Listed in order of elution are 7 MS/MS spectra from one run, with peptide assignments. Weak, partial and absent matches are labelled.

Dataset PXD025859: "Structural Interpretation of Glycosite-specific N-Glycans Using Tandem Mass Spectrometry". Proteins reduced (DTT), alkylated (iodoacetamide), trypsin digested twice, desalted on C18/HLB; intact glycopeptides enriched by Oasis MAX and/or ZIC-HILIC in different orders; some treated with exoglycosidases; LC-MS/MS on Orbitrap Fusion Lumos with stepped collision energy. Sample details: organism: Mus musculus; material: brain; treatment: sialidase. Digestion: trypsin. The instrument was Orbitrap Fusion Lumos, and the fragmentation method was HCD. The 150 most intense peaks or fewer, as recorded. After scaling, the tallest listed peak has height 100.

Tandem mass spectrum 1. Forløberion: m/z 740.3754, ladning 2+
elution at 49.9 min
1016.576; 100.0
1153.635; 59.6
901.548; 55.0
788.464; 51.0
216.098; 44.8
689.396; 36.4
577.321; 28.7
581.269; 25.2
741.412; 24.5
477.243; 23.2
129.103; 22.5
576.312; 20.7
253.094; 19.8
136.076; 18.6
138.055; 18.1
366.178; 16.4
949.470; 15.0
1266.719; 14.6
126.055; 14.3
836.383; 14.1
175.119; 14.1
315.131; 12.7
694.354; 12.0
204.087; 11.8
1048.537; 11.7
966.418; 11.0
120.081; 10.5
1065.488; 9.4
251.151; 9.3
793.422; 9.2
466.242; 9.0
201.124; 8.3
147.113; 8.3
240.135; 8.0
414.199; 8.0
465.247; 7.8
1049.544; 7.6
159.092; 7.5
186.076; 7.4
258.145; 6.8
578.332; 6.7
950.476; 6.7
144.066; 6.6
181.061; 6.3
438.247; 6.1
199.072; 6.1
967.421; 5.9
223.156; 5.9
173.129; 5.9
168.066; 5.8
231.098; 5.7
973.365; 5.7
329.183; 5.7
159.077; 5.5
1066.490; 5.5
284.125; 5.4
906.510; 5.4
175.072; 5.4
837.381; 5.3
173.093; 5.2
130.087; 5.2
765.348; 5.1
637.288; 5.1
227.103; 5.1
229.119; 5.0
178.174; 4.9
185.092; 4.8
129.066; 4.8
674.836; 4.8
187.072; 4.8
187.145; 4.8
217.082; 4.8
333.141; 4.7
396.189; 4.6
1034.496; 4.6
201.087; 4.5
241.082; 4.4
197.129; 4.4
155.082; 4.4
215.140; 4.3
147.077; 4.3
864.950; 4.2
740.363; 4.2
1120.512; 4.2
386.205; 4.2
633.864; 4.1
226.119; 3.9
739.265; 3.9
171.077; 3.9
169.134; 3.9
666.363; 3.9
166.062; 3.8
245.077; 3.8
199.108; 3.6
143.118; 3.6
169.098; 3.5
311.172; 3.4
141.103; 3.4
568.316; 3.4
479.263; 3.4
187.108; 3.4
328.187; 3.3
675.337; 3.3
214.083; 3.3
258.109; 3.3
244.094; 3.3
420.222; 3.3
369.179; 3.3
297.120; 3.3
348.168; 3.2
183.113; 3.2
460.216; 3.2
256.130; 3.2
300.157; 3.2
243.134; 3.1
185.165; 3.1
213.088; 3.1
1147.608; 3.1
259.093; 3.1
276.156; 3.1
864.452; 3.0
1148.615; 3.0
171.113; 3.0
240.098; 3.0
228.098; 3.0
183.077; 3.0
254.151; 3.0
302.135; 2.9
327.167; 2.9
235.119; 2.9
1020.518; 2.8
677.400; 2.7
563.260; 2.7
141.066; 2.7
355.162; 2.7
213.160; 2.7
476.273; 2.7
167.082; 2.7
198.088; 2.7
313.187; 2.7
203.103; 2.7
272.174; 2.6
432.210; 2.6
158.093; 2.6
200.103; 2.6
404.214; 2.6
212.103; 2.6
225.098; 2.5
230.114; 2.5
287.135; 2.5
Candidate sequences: {"SSGTVVLAQ[Deamidated]C[Carbamidomethyl]TVEK": "55%"}
Identified fragments: 129.103 is y1-H2O; 130.087 is y1-NH3; 147.077 is a2; 147.113 is y1; 175.072 is b2; 214.083 is b3-H2O; 258.145 is y2-H2O; 276.156 is y2; 315.131 is b4-H2O; 333.141 is b4; 404.214 is a5; 414.199 is b5-H2O; 432.210 is b5; 476.273 is y4; 765.348 is y6; 836.383 is y7; 837.381 is y7 isotope; 949.470 is y8; 950.476 is y8 isotope; 1048.537 is y9; 1049.544 is y9 isotope; 1147.608 is y10; 1148.615 is y10 isotope

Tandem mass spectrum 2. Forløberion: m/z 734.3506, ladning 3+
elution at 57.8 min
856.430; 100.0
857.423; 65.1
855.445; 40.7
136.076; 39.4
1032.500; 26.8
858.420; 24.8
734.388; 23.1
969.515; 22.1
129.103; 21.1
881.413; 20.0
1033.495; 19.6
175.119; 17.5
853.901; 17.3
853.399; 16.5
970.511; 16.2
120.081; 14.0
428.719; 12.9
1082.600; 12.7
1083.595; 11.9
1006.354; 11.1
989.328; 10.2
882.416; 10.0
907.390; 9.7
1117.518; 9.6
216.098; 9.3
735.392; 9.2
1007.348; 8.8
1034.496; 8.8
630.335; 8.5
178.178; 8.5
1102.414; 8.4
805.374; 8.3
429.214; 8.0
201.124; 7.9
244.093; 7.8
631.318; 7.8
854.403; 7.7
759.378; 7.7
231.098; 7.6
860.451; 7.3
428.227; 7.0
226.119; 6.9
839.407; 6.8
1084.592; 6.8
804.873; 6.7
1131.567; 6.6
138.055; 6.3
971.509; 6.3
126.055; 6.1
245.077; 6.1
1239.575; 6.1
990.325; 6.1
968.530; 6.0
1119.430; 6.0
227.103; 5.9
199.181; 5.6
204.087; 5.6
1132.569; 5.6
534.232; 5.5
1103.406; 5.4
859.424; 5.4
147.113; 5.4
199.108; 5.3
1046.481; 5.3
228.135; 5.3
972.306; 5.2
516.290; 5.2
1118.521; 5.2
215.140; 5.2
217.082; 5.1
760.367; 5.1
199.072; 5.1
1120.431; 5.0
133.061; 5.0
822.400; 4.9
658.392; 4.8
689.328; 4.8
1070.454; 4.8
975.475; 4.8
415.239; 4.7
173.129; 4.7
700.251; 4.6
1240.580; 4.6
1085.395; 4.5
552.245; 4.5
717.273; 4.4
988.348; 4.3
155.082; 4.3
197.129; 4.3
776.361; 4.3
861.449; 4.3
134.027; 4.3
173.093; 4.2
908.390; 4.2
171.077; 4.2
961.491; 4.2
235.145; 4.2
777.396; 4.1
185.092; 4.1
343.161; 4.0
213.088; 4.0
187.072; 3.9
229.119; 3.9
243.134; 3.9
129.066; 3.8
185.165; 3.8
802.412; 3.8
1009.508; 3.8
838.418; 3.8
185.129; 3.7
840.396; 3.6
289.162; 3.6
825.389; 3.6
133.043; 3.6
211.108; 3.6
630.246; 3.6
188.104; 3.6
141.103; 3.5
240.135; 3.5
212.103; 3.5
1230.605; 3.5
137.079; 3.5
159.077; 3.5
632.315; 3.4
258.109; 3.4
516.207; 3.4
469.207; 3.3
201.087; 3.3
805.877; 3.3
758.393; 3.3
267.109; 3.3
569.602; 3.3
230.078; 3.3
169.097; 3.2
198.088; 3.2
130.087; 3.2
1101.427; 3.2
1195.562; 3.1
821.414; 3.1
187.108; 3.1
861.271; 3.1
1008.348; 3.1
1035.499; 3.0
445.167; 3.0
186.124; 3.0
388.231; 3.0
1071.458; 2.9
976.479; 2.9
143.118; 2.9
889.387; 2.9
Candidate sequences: {"NTNDANSC[Carbamidomethyl]Q[Deamidated]IIIPQN[Deamidated]QVNR": "40%", "NTNDANSC[Carbamidomethyl]Q[Deamidated]IIIPQ[Deamidated]NQVNR": "40%"}
The site of the modification is ambiguous.
Identified fragments, taking the likeliest candidate: 133.043 is imm C(cam); 175.119 is y1; 188.104 is a2; 198.088 is b2-H2O; 199.072 is b2-NH3; 216.098 is b2; 289.162 is y2; 343.161 is internal-N[Deamidated]QV; 388.231 is y3; 428.719 is y7++; 445.167 is b4; 469.207 is internal-PQN[Deamidated]Q; 516.207 is b5; 516.290 is y4; 630.246 is b6; 631.318 is y5; 700.251 is b7-NH3; 759.378 is y6; 777.396 is y13-H2O++; 839.407 is y7-NH3; 856.430 is y7; 969.515 is y8; 970.511 is y8 isotope; 971.509 is y8 2nd isotope; 988.348 is b9-H2O; 989.328 is b9-NH3; 990.325 is b9-NH3 isotope; 1006.354 is b9; 1082.600 is y9; 1083.595 is y9 isotope; 1084.592 is y9 2nd isotope; 1101.427 is b10-H2O; 1102.414 is b10-NH3; 1119.430 is b10; 1120.431 is b10 isotope

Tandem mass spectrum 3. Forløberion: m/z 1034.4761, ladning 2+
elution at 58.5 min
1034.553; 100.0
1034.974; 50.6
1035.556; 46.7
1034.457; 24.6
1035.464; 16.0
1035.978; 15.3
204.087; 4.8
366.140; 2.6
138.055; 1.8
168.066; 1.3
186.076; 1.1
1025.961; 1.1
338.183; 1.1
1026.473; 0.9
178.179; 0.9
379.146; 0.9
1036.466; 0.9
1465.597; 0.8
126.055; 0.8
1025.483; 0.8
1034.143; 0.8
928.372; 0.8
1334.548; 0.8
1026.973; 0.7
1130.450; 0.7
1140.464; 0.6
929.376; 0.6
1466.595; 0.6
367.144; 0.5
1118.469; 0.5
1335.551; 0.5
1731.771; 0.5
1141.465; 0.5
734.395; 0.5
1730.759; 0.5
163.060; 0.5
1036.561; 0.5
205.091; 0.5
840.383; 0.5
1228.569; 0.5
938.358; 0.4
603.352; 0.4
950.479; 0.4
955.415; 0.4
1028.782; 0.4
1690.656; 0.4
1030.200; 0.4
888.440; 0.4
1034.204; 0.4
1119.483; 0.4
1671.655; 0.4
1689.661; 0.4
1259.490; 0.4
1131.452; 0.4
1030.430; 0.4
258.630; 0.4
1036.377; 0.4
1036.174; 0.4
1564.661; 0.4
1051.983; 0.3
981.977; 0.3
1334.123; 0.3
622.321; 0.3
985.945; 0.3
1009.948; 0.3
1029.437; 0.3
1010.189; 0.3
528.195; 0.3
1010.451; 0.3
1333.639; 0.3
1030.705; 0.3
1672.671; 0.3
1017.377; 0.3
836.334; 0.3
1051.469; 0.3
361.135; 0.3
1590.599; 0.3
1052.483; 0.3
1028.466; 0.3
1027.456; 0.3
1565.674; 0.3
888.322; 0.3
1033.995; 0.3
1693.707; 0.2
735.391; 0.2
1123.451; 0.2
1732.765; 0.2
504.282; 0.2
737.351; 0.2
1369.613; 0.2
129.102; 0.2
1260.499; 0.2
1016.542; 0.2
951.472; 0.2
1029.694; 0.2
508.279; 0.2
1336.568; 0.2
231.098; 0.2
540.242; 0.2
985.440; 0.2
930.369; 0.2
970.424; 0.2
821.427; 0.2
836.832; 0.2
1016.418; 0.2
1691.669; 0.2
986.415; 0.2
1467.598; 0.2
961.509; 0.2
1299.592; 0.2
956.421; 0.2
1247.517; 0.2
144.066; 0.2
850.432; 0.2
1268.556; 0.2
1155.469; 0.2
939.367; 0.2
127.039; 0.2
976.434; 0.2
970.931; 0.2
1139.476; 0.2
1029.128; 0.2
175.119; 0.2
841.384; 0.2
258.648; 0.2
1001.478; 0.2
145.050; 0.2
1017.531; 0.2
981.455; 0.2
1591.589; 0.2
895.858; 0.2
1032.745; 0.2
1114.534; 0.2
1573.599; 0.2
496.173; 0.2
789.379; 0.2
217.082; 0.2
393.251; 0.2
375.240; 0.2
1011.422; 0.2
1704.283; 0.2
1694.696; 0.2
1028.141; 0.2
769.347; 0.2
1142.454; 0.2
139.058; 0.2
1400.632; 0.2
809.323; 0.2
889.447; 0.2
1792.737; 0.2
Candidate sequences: {"KFVEVMSEYN[Deamidated]ATQSDYR": "99%"}
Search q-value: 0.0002
Identified fragments: 175.119 is y1; 338.183 is y2; 375.240 is b3; 504.282 is b4; 540.242 is y4; 603.352 is b5; 734.395 is b6; 769.347 is y6; 821.427 is b7; 840.383 is y7; 841.384 is y7 isotope; 950.479 is b8; 955.415 is y8; 956.421 is y8 isotope; 970.424 is y16++; 970.931 is y16++ isotope; 1025.961 is p-NH3++; 1118.469 is y9; 1228.569 is b10; 1247.517 is y10; 1299.592 is b11; 1334.548 is y11; 1335.551 is y11 isotope; 1400.632 is b12; 1465.597 is y12; 1466.595 is y12 isotope; 1467.598 is y12 2nd isotope; 1564.661 is y13; 1565.674 is y13 isotope; 1693.707 is y14; 1694.696 is y14 isotope; 1730.759 is b15; 1731.771 is b15 isotope; 1732.765 is b15 2nd isotope

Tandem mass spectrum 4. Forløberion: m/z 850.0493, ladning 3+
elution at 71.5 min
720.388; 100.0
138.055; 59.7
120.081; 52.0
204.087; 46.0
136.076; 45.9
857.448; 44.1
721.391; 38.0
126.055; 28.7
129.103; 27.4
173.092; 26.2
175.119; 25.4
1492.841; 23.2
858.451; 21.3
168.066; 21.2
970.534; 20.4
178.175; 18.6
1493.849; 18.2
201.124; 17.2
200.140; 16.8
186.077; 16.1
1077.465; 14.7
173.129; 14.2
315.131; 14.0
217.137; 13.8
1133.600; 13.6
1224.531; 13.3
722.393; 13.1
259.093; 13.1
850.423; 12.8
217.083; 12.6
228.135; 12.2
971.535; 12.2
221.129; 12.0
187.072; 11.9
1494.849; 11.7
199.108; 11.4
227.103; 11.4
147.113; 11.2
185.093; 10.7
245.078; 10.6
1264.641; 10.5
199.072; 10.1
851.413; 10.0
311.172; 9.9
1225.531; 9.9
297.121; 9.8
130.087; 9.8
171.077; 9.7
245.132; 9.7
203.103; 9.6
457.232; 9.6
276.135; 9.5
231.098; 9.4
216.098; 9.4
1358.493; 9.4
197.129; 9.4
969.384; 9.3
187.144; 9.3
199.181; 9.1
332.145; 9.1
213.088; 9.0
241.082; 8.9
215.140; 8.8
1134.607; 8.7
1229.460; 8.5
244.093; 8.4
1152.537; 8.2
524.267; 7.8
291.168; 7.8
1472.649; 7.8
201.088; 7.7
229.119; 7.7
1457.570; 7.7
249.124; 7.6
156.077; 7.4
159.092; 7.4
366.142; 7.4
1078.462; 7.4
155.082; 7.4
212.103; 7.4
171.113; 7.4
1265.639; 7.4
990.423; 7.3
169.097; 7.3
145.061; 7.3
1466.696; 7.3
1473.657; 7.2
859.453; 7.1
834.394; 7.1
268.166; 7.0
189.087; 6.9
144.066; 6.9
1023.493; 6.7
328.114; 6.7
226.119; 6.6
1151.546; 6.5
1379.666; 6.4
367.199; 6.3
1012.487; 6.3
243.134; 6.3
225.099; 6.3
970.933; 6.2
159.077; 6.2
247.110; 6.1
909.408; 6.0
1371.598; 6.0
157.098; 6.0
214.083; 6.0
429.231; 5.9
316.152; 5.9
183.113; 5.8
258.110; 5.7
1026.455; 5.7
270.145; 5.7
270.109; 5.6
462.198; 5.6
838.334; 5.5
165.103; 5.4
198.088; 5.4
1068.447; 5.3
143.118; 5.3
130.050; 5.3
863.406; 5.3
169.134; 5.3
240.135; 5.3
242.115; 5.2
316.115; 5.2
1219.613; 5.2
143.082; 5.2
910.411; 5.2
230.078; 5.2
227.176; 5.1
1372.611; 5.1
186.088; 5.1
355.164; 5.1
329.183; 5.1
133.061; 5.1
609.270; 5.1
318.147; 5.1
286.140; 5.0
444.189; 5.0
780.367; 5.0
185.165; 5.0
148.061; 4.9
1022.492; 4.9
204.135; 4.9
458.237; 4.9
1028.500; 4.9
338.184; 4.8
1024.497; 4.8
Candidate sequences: {"GSSTFQSEGSNSDMYLHPVAMFR": "99%"}
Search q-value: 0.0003
Identified fragments: 120.081 is imm F; 136.076 is imm Y; 145.061 is b2; 175.119 is y1; 214.083 is b3-H2O; 268.166 is internal-PVA; 315.131 is b4-H2O; 429.231 is y7++; 462.198 is b5-H2O; 524.267 is y4; 720.388 is y6; 721.391 is y6 isotope; 722.393 is y6 2nd isotope; 834.394 is y14++; 857.448 is y7; 858.451 is y7 isotope; 859.453 is y7 2nd isotope; 970.534 is y8; 970.933 is y17++; 971.535 is y8 isotope; 1026.455 is y18-NH3++; 1133.600 is y9; 1134.607 is y9 isotope; 1264.641 is y10; 1265.639 is y10 isotope; 1379.666 is y11; 1466.696 is y12

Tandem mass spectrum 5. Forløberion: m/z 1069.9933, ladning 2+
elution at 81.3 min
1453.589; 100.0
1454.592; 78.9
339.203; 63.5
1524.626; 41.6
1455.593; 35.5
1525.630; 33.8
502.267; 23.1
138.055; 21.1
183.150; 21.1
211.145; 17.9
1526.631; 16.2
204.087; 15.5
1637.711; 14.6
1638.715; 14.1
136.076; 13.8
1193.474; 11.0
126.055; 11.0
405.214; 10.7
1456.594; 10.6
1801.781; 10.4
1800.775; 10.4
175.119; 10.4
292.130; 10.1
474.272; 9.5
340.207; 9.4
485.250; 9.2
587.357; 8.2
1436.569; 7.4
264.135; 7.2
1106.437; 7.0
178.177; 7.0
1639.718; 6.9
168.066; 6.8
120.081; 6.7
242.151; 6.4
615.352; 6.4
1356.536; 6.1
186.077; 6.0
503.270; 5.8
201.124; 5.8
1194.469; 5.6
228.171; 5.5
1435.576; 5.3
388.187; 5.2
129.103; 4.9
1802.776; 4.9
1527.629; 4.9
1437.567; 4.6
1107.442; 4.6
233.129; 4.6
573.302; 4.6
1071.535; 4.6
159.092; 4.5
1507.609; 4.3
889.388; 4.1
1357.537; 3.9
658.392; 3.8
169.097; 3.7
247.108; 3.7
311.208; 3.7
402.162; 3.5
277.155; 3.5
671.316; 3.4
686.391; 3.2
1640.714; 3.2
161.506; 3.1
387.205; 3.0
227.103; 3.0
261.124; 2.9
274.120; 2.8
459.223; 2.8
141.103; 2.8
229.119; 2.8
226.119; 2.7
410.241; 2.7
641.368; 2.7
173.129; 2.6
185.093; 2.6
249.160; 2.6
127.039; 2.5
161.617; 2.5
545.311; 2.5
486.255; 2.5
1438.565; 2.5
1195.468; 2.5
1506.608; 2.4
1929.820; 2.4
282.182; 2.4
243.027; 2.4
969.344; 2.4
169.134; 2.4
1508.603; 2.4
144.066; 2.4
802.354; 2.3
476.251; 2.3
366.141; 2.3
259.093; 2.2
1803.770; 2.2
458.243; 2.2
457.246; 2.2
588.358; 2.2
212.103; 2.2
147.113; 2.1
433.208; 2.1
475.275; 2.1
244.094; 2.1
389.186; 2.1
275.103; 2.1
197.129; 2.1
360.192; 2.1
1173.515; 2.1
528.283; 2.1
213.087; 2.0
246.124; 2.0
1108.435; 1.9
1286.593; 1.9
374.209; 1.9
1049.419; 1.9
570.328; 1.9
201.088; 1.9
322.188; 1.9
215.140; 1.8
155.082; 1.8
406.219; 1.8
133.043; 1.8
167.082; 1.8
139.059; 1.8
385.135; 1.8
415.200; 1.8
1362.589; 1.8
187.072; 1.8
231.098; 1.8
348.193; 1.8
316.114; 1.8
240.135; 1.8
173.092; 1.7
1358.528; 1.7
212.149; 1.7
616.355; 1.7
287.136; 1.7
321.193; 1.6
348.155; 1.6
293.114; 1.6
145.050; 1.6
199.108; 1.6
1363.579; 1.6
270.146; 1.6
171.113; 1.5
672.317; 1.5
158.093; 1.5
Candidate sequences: {"PLQYLAPYSGC[Carbamidomethyl]SMGEYFR": "99%"}
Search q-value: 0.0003
Identified fragments: 120.081 is imm F; 133.043 is imm C(cam); 136.076 is imm Y; 141.103 is internal-AP-CO; 158.093 is y1-NH3; 169.097 is internal-AP; 175.119 is y1; 183.150 is a2; 187.072 is internal-GE; 211.145 is b2; 212.149 is b2 isotope; 233.129 is internal-PY-CO; 242.151 is internal-LQ; 249.160 is internal-YL-CO; 261.124 is internal-PY; 264.135 is internal-QY-CO; 275.103 is internal-EY-H2O; 277.155 is internal-YL; 282.182 is internal-LAP; 292.130 is internal-QY; 293.114 is internal-EY; 311.208 is a3; 321.193 is b3-H2O; 322.188 is y2; 339.203 is b3; 340.207 is b3 isotope; 348.155 is internal-PYS; 348.193 is internal-YLA; 405.214 is internal-LQY; 406.219 is internal-LQY isotope; 474.272 is a4; 475.275 is a4 isotope; 476.251 is internal-QYLA; 485.250 is y3; 486.255 is y3 isotope; 502.267 is b4; 503.270 is b4 isotope; 587.357 is a5; 588.358 is a5 isotope; 615.352 is b5; 616.355 is b5 isotope; 658.392 is a6; 671.316 is y5; 672.317 is y5 isotope; 686.391 is b6; 802.354 is y6; 889.388 is y7; 1049.419 is y8; 1106.437 is y9; 1107.442 is y9 isotope; 1193.474 is y10; 1194.469 is y10 isotope; 1195.468 is y10 2nd isotope; 1356.536 is y11; 1357.537 is y11 isotope; 1435.576 is y12-H2O; 1436.569 is y12-NH3; 1437.567 is y12-NH3 isotope; 1438.565 is y12-NH3 2nd isotope; 1453.589 is y12; 1454.592 is y12 isotope; 1455.593 is y12 2nd isotope; 1456.594 is y12 3rd isotope; 1506.608 is y13-H2O; 1507.609 is y13-NH3; 1508.603 is y13-NH3 isotope; 1524.626 is y13; 1525.630 is y13 isotope; 1526.631 is y13 2nd isotope; 1527.629 is y13 3rd isotope; 1637.711 is y14; 1638.715 is y14 isotope; 1639.718 is y14 2nd isotope; 1640.714 is y14 3rd isotope; 1800.775 is y15; 1801.781 is y15 isotope; 1802.776 is y15 2nd isotope; 1803.770 is y15 3rd isotope

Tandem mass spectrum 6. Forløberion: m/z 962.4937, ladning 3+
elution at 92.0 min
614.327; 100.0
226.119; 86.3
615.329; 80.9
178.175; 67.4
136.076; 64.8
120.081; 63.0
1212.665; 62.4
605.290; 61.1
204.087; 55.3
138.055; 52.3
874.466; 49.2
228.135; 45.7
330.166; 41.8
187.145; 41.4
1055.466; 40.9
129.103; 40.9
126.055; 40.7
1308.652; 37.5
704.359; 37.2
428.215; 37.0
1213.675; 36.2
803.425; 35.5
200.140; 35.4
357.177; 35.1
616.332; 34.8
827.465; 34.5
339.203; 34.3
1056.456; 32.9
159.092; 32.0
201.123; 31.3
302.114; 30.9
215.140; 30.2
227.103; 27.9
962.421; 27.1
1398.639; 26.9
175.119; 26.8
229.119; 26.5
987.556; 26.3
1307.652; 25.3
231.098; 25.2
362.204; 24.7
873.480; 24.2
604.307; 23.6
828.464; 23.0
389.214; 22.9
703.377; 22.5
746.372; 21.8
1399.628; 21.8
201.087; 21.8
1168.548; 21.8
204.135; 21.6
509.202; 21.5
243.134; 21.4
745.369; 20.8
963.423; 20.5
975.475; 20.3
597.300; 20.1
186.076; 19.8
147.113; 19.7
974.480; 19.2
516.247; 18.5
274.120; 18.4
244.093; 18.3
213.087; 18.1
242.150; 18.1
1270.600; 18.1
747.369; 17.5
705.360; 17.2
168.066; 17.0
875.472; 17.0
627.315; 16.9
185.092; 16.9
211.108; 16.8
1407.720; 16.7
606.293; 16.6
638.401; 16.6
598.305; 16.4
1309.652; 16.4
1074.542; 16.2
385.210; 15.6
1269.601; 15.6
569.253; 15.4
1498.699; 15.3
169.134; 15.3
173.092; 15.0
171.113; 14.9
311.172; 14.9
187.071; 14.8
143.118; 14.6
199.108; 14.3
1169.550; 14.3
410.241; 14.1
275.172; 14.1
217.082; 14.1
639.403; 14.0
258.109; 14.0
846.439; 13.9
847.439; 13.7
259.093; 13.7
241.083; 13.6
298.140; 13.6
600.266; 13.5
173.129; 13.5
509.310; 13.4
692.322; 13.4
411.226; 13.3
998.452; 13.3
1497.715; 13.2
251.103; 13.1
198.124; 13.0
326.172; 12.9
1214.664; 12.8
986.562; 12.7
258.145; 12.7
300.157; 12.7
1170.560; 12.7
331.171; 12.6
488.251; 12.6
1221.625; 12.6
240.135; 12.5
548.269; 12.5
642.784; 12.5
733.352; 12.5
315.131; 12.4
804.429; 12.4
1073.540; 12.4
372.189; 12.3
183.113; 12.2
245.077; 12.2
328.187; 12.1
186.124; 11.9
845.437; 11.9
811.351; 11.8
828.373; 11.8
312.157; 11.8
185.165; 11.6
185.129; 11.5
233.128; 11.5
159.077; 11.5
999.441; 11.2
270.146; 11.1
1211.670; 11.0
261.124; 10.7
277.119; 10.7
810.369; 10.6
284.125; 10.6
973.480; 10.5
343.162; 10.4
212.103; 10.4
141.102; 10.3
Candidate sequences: {"LQDAFSAIGQ[Deamidated]NADLDLPQIAVVGGQ[Deamidated]SAGK": "45%", "LQDAFSAIGQN[Deamidated]ADLDLPQIAVVGGQ[Deamidated]SAGK": "35%", "LQDAFSAIGQNADLDLPQIAVVGGQ[Deamidated]SAGK via the M+1 peak": "15%"}
Identified fragments, taking the likeliest candidate: 120.081 is imm F; 129.103 is y1-H2O; 147.113 is y1; 173.092 is y4-NH3++; 186.124 is y2-H2O; 204.135 is y2; 242.150 is b2; 244.093 is internal-GGQ[Deamidated]; 258.145 is y3-NH3; 275.172 is y3; 300.157 is internal-IGQ[Deamidated]; 315.131 is internal-QDA; 326.172 is internal-DLP; 339.203 is internal-LPQ; 343.162 is internal-VGGQ[Deamidated]; 357.177 is b3; 362.204 is y4; 410.241 is internal-PQIA; 428.215 is b4; 509.310 is internal-PQIAV; 548.269 is y6; 605.290 is y7; 606.293 is y7 isotope; 704.359 is y8; 705.360 is a7; 733.352 is b7; 803.425 is y9; 804.429 is y9 isotope; 846.439 is b8; 847.439 is b8 isotope; 874.466 is y10; 875.472 is y10 isotope; 987.556 is y11; 1212.665 is y13; 1213.675 is y13 isotope

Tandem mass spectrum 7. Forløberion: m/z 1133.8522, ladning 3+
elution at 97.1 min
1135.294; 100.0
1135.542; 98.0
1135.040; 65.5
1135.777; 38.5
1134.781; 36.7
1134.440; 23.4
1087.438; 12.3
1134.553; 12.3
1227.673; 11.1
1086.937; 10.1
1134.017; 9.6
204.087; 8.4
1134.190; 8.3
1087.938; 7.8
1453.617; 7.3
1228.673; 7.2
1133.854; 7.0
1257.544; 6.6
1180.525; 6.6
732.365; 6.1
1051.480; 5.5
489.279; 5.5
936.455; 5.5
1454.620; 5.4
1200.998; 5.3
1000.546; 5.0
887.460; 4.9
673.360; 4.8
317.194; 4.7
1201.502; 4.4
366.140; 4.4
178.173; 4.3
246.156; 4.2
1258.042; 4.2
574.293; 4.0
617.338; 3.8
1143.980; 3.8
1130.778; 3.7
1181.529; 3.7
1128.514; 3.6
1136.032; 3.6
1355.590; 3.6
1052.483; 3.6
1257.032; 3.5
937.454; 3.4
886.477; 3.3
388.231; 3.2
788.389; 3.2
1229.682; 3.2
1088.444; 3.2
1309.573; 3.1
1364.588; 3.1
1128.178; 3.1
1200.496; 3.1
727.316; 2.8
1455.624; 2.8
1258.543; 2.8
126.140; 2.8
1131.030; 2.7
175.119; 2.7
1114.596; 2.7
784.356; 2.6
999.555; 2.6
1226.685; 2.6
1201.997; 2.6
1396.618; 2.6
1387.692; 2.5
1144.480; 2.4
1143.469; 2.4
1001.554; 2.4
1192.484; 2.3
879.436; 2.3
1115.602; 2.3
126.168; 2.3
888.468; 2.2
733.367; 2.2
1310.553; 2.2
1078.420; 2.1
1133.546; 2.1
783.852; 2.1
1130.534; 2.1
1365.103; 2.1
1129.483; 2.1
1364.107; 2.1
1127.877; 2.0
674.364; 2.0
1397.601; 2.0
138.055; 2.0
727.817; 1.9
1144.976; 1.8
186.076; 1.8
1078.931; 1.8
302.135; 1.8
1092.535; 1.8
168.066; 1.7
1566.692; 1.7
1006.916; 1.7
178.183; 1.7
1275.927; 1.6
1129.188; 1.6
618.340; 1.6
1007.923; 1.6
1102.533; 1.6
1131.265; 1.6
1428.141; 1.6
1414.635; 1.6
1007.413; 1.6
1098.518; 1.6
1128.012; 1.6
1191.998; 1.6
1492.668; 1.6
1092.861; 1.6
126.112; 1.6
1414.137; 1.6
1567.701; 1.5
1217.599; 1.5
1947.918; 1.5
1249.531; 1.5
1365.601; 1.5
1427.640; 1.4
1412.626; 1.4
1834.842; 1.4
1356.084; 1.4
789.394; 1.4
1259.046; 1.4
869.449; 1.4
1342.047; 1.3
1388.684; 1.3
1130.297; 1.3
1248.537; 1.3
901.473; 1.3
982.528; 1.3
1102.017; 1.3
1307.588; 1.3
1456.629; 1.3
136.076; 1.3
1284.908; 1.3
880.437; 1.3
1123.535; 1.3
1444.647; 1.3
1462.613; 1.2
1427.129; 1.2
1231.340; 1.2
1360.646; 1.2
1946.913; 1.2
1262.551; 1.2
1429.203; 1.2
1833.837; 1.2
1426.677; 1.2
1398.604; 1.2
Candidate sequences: {"VTEMLVN[Deamidated]VLNIC[Carbamidomethyl]SDDELGSEEDGFDGATAAAR": "95%"}
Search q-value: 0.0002
Identified fragments: 175.119 is y1; 246.156 is y2; 317.194 is y3; 388.231 is y4; 489.279 is y5; 574.293 is b5; 617.338 is y7; 618.340 is y7 isotope; 673.360 is b6; 674.364 is b6 isotope; 727.316 is y15++; 727.817 is y15++ isotope; 732.365 is y8; 733.367 is y8 isotope; 783.852 is y16++; 784.356 is y16++ isotope; 788.389 is b7; 789.394 is b7 isotope; 869.449 is b8-H2O; 879.436 is y9; 880.437 is y9 isotope; 887.460 is b8; 888.468 is b8 isotope; 936.455 is y10; 937.454 is y10 isotope; 982.528 is b9-H2O; 1000.546 is b9; 1001.554 is b9 isotope; 1006.916 is y20++; 1007.413 is y20++ isotope; 1007.923 is y20++ 2nd isotope; 1051.480 is y11; 1052.483 is y11 isotope; 1078.420 is y21-NH3++; 1078.931 is y21-NH3++ isotope; 1086.937 is y21++; 1087.438 is y21++ isotope; 1087.938 is y21++ 2nd isotope; 1088.444 is y21++ 3rd isotope; 1114.596 is b10; 1115.602 is b10 isotope; 1128.178 is p-NH3+++; 1128.514 is p-NH3+++ isotope; 1133.854 is p+++; 1134.190 is p+++ isotope; 1143.469 is y22++; 1143.980 is y22++ isotope; 1144.480 is y22++ 2nd isotope; 1144.976 is y22++ 3rd isotope; 1180.525 is y12; 1181.529 is y12 isotope; 1191.998 is y23-NH3++; 1200.496 is y23++; 1200.998 is y23++ isotope; 1201.502 is y23++ 2nd isotope; 1201.997 is y23++ 3rd isotope; 1227.673 is b11; 1228.673 is b11 isotope; 1229.682 is b11 2nd isotope; 1248.537 is y24-NH3++; 1257.032 is y24++; 1257.544 is y24++ isotope; 1258.042 is y24++ 2nd isotope; 1258.543 is y24++ 3rd isotope; 1309.573 is y13; 1355.590 is y26-NH3++; 1356.084 is y26-NH3++ isotope; 1364.107 is y26++; 1387.692 is b12; 1388.684 is b12 isotope; 1396.618 is y14; 1453.617 is y15; 1454.620 is y15 isotope; 1455.624 is y15 2nd isotope; 1456.629 is y15 3rd isotope; 1566.692 is y16; 1567.701 is y16 isotope; 1833.837 is b16; 1834.842 is b16 isotope; 1946.913 is b17; 1947.918 is b17 isotope